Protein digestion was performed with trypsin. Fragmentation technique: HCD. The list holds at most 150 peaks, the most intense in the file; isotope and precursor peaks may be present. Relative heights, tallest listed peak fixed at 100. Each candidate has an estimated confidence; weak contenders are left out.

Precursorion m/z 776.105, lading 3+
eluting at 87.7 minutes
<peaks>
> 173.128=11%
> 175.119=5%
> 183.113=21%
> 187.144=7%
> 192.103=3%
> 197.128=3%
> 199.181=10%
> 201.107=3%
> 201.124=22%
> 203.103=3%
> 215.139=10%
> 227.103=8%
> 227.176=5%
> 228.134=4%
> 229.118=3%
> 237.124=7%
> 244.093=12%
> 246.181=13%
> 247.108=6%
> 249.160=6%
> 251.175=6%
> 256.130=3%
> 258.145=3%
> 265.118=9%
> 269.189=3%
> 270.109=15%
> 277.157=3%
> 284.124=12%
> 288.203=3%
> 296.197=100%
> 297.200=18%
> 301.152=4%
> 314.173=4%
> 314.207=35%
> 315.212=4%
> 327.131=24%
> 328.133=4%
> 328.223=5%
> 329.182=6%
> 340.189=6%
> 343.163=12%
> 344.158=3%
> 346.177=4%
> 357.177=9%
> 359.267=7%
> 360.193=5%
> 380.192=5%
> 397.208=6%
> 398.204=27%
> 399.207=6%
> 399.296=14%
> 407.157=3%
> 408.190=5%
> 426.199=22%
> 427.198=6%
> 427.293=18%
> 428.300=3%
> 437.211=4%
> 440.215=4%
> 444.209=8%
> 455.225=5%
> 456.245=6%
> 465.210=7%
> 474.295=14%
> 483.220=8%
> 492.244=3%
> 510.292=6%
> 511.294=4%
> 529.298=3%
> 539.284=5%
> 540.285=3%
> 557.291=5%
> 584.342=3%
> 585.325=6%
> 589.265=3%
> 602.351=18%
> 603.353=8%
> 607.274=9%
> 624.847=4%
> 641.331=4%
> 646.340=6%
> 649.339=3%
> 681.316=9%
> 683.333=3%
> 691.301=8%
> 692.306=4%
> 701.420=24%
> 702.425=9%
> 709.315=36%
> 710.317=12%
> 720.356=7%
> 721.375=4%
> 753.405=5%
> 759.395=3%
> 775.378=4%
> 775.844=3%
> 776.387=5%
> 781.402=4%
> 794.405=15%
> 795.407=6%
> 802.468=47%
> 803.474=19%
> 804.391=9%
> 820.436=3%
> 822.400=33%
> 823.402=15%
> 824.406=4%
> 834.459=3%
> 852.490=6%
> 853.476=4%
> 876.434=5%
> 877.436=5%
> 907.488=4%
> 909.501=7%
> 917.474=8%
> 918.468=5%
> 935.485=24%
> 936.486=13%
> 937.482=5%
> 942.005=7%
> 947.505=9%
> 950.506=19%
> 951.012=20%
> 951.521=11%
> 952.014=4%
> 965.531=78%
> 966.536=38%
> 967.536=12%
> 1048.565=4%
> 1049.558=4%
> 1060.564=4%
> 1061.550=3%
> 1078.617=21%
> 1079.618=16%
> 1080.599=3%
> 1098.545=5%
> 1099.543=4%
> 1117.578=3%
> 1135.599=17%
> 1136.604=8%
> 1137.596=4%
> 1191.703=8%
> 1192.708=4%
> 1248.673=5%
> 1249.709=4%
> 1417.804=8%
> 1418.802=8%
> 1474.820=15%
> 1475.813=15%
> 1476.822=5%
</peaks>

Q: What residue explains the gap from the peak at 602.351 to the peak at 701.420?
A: Measured gap 99.069 versus residue mass 99.068: a match to valine (V).

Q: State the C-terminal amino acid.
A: Lysine, i.e. K.

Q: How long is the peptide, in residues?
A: Length: 22 residues.

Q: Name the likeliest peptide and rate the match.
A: VTIIPGDGVGPELIYTVQDIVK [99%]

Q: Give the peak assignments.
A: a2 (173.128); b2-18 (183.113); TI-28 internal (187.144); TI-18 internal (197.128); II-28 internal (199.181); b2 (201.124); TI internal (215.139); PE internal (227.103); II internal (227.176); VQ internal (228.134); DI internal (229.118); YT-28 internal (237.124); QD internal (244.093); y2 (246.181); YT-18 internal (247.108); IY-28 internal (249.160); YT internal (265.118); PGD internal (270.109); IY internal (277.157); GPE internal (284.124); b3-18 (296.197); b3-18 M+1 (297.200); b3 (314.207); b3 M+1 (315.212); PGDG internal (327.131); PGDG internal M+1 (328.133); TII internal (328.223); TVQ internal (329.182); PEL internal (340.189); VQD internal (343.163); QDI internal (357.177); y3 (359.267); GPEL internal (397.208); a4 (399.296); PGDGV internal (426.199); PGDGV internal M+1 (427.198); b4 (427.293); b4 M+1 (428.300); TVQD internal (444.209); VQDI internal (456.245); y4 (474.295); PGDGVG internal (483.220); YTVQ internal (492.244); y5-18 (584.342); y5-17 (585.325); y5 (602.351); y5 M+1 (603.353); y6 (701.420); y6 M+1 (702.425); y7 (802.468); y7 M+1 (803.474); b9 (852.490); b10 (909.501); y18-17^2 (942.005); y18^2 (950.506); y18^2 M+1 (951.012); y18^2 M+2 (951.521); y18^2 M+3 (952.014); y8 (965.531); y8 M+1 (966.536); y8 M+2 (967.536); y9 (1078.617); y9 M+1 (1079.618); b12-18 (1117.578); b12 (1135.599); b12 M+1 (1136.604); y10 (1191.703); y10 M+1 (1192.708); b13 (1248.673); y12 (1417.804); y12 M+1 (1418.802); y13 (1474.820); y13 M+1 (1475.813); y13 M+2 (1476.822)

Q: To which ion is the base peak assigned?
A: The ion at m/z 296.197 is b3-18, corresponding to the first 3 residues (VTI), charge 1+ after loss of water.

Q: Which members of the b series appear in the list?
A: b2, b3, b4, b9, b10, b12 and b13.

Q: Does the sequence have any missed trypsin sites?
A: Missed sites: 0.